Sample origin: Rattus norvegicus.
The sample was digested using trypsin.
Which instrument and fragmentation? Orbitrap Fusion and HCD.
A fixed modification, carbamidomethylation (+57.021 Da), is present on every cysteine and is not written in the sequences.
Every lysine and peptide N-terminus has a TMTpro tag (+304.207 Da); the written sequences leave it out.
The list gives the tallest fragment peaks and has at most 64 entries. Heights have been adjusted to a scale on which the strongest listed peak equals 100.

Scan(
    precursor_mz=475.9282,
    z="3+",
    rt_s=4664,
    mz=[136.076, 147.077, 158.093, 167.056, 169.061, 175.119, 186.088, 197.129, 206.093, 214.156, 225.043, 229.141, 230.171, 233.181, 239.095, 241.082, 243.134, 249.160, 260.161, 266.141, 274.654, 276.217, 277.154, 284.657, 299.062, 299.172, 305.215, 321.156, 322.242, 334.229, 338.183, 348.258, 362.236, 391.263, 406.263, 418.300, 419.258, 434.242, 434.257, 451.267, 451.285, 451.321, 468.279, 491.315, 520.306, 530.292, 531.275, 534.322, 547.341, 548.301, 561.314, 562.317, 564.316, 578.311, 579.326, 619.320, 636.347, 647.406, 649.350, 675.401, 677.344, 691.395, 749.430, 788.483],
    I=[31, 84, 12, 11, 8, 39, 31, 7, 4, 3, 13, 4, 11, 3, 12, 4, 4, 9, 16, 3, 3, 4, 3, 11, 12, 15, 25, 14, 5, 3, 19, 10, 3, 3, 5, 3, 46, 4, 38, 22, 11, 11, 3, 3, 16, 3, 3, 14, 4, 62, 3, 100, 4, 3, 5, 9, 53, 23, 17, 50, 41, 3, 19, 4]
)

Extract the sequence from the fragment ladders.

With a charge of 3+, the precursor at m/z 475.9282 amounts to 1424.763 Da as a neutral molecule.

Here is the y series, read from the C-terminus and starting from water plus a proton (19.018):
y1 175.119: +156.101 = R
y2 338.183: +163.064 = Y
y3 451.267: +113.084 = L/I
y4 579.326: +128.059 = Q
y5 636.347: +57.021 = G
y6 749.430: +113.083 = L/I
Last y ion to MH+: 676.34 = a gap, not read here

b series read N-terminus first; origin at a proton (1.007):
b1 419.258: +418.251 = N with the terminal +304.21
b2 548.301: +129.043 = E
b3 677.344: +129.043 = E

Assigned peptide NEELGQLYR, theoretical mass 1424.758 Da. These steps cannot tell L from I.

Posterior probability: 0.99
Marked peaks: 136.076 = imm. Y; 158.093 = y1-NH3; 175.119 = y1; 186.088 = internal GQ; 243.134 = internal EL; 249.160 = internal LY-CO; 277.154 = internal LY; 299.172 = internal LGQ; 305.215 = tag ion; 321.156 = y2-NH3; 338.183 = y2; 391.263 = a1; 419.258 = b1; 434.242 = y3-NH3; 451.267 = y3; 520.306 = a2; 530.292 = b2-H2O; 531.275 = b2-NH3; 548.301 = b2; 561.314 = y4-H2O; 579.326 = y4; 619.320 = y5-NH3; 636.347 = y5; 649.350 = a3; 677.344 = b3; 749.430 = y6